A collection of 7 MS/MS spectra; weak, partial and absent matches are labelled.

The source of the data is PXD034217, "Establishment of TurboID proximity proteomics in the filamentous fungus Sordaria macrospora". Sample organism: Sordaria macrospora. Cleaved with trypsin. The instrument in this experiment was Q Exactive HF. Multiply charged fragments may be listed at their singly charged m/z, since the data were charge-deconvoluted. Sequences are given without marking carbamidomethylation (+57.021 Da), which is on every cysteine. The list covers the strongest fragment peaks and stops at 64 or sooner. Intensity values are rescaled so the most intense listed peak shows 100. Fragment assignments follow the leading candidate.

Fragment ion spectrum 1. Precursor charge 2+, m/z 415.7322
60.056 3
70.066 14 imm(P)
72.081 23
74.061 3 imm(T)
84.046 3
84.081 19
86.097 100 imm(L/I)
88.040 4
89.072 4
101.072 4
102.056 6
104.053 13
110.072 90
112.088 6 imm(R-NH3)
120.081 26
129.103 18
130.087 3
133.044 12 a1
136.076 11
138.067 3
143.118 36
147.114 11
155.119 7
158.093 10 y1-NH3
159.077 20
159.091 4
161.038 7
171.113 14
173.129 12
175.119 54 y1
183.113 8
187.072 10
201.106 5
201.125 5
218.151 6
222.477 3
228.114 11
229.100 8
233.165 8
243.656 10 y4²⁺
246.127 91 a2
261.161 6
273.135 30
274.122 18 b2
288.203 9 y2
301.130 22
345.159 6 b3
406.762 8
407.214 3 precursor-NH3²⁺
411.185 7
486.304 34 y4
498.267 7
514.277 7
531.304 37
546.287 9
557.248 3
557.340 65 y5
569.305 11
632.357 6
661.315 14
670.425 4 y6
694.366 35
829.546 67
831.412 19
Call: CIAPTLR, 98%
Modified residues: only the fixed ones
Share of listed intensity explained: 39%
Order taken from the database: P4-T5

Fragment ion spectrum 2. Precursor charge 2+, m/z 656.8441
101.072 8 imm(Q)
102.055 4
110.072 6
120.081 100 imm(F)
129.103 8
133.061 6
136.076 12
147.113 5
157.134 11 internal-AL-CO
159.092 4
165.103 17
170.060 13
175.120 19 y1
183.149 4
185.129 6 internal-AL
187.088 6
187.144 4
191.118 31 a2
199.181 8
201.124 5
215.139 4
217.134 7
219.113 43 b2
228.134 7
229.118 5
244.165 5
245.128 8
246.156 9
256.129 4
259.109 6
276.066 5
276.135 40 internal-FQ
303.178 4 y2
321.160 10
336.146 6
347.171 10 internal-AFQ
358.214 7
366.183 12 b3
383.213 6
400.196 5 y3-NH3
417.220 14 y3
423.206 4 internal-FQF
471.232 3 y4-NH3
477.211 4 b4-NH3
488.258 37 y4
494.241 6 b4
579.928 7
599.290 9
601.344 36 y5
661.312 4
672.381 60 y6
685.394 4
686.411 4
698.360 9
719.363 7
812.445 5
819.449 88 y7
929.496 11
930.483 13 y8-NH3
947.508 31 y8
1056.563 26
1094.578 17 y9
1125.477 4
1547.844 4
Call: FAFQFALANQR, 99%
Modified residues: none
Share of listed intensity explained: 68%
Order taken from the database: F1-A2

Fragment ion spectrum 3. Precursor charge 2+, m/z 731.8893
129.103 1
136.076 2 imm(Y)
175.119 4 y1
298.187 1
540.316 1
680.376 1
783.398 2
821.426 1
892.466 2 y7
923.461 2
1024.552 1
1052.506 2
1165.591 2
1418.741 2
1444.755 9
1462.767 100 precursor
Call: EASVAIVNYINNR, 60%

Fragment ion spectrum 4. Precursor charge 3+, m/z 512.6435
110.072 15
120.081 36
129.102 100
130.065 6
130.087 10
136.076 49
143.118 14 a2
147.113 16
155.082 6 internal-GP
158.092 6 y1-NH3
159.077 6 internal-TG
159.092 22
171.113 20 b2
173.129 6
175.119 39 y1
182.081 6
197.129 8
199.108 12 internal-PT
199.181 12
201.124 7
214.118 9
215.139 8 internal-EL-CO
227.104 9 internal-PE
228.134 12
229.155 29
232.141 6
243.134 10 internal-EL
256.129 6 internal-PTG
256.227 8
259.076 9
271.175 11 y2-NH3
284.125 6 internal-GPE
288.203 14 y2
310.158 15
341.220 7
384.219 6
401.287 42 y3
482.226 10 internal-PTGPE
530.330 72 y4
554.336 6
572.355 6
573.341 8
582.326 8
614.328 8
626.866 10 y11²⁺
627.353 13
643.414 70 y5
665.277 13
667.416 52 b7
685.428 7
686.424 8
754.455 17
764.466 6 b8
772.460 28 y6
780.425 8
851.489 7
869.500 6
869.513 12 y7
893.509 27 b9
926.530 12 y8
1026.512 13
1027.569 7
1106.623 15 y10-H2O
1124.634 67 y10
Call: LGLKPTGPELELIR, 99%
Modified residues: none
Share of listed intensity explained: 53%
Order taken from the database: L1-G2, P5-T6

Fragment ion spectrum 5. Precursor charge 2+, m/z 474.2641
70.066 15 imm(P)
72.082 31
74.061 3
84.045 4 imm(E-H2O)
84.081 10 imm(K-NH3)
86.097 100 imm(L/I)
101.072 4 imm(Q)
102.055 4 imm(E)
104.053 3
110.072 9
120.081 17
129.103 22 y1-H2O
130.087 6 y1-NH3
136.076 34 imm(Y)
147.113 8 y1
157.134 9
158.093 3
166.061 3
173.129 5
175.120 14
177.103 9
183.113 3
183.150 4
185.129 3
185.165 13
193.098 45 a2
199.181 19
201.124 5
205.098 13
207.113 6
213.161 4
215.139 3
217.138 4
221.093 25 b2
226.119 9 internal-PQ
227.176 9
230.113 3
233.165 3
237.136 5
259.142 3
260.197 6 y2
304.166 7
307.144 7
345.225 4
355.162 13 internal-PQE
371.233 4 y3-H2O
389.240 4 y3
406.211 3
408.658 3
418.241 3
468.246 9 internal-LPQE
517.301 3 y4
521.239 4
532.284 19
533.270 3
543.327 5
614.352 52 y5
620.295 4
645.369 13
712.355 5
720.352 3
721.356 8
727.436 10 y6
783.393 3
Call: GYLPQELK, 99%
Modified residues: none
Share of listed intensity explained: 57%
Order taken from the database: G1-Y2

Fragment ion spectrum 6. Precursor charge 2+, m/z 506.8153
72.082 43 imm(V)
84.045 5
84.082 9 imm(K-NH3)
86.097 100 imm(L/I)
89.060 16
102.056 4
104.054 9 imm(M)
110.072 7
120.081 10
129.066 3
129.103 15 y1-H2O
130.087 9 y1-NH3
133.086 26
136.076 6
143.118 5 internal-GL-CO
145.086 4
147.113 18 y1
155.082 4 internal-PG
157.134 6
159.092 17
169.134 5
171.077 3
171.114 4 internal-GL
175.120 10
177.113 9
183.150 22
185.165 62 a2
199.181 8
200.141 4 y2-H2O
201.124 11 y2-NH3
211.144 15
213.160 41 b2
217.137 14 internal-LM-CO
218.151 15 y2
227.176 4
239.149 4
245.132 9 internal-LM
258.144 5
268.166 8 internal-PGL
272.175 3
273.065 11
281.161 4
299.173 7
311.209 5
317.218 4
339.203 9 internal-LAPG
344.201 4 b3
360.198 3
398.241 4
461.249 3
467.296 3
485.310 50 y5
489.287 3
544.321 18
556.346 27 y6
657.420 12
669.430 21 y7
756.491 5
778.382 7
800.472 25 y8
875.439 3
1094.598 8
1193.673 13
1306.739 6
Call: VLMLAPGLAK, 99%
Modified residues: none
Share of listed intensity explained: 62%
Order taken from the database: V1-L2, P6-L8

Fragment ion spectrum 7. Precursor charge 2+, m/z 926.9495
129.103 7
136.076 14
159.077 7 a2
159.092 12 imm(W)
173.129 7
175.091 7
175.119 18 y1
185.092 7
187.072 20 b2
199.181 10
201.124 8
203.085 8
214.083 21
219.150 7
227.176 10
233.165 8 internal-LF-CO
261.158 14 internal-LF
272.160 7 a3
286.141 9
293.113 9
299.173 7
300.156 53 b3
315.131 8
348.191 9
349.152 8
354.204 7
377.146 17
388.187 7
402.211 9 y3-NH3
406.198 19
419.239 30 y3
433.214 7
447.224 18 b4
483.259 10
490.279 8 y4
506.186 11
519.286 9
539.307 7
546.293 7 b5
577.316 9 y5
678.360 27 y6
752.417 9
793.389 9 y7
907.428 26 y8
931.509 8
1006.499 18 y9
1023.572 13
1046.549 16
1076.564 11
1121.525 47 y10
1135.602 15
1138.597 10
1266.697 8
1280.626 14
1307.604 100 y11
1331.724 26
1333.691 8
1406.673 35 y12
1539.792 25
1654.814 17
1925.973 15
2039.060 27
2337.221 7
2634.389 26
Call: GELFVWDVNDTSAPFR, 99%
Modified residues: none
Share of listed intensity explained: 49%
Order taken from the database: G1-E2, P14-F15